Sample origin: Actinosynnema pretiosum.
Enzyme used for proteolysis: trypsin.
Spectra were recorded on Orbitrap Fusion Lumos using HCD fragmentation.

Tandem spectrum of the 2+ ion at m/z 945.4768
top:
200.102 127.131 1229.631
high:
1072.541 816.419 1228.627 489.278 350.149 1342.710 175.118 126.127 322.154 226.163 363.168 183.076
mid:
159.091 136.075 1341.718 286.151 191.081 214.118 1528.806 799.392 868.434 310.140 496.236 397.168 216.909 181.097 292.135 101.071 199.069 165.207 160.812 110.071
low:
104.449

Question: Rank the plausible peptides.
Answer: AQYWLGVGAQPTESVQR (very strong, 99%)

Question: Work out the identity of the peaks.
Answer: b2 200.102, y12 iso1 1229.631, y10 1072.541, y7 816.419, y12 1228.627, y4 489.278, int(YW) 350.149, y1 175.118, int(YW-28) 322.154, b3 363.168, b2-17 183.076, Imm-W 159.091, Imm-Y 136.075, y13 1341.718, y2-17 286.151, int(GVG) 214.118, y7-17 799.392, Imm-Q 101.071